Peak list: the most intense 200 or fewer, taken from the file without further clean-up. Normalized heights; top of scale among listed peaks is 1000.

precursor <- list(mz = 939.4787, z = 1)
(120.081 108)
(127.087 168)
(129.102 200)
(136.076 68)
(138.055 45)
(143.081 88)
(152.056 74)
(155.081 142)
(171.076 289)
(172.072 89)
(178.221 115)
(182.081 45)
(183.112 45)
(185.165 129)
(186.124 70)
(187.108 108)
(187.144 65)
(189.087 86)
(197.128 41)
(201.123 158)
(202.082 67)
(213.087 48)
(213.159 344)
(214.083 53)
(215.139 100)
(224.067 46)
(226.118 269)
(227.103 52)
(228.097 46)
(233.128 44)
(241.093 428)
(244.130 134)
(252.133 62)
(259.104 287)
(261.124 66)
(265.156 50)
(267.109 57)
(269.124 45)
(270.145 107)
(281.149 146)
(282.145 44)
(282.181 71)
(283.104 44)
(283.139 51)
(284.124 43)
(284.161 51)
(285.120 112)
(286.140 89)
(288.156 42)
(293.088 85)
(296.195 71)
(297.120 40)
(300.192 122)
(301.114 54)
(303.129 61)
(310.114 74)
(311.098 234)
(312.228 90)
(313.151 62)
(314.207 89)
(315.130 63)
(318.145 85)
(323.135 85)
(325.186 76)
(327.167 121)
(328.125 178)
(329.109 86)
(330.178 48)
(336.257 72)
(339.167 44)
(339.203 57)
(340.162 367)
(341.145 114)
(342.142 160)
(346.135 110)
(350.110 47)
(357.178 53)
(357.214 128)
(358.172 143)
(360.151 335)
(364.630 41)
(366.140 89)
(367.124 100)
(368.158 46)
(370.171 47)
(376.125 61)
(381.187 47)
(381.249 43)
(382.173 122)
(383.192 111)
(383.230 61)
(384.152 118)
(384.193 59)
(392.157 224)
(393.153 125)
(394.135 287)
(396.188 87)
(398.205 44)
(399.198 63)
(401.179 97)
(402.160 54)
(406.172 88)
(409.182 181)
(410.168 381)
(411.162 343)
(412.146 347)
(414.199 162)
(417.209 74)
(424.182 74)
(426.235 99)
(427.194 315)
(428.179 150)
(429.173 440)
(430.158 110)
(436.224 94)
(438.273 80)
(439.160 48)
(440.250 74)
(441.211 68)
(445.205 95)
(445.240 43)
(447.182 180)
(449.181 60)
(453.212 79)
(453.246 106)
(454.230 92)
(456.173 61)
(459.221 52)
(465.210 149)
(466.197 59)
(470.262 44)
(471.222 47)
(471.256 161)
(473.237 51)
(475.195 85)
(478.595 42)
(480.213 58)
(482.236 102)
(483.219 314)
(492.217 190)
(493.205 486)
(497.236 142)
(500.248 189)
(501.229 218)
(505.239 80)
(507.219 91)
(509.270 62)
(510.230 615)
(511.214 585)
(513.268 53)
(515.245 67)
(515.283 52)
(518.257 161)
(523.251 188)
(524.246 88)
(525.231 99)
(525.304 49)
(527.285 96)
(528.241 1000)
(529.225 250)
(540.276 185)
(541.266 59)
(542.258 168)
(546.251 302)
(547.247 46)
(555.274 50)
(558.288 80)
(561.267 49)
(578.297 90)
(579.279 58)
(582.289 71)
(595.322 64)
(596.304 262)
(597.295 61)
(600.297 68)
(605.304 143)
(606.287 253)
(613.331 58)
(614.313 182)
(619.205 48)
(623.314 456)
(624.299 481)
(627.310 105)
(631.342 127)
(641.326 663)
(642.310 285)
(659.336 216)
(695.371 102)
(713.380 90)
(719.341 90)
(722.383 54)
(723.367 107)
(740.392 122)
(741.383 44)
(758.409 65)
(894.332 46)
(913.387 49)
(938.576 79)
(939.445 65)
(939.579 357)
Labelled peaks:
182.08 → y1
281.15 → y2
189.09 → b2
303.13 → b3
360.15 → b4
447.18 → b5
546.25 → b6
659.34 → b7
758.41 → b8
342.14 → b4-H2O
429.17 → b5-H2O
430.16 → b5-NH3
528.24 → b6-H2O
529.23 → b6-NH3
641.33 → b7-H2O
642.31 → b7-NH3
740.39 → b8-H2O
741.38 → b8-NH3
518.26 → a6
631.34 → a7
226.12 → internal GSV-H2O
241.09 → internal SNG-H2O
244.13 → internal GSV
259.10 → internal SNG
282.18 → internal SVL-H2O
300.19 → internal SVL
312.23 → internal VLV
346.14 → internal SNGS
357.21 → internal GSVL
358.17 → internal NGSV
136.08 → imm Y
Hits:
  TSNGSVLVY (confidence 99%)
Molecular formula: C41H66N10O15
Error: +0.5 ppm
Backbone bonds with an ion: 7 of 8
Observed mass: 938.471 Da
Residues whose order the peaks leave open: T1-S2

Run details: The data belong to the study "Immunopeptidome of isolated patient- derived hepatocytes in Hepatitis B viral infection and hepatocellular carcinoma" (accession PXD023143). Sampled organism(s): Homo sapiens. No protease was added before measurement. MS/MS on Orbitrap Fusion Lumos, fragmentation by HCD.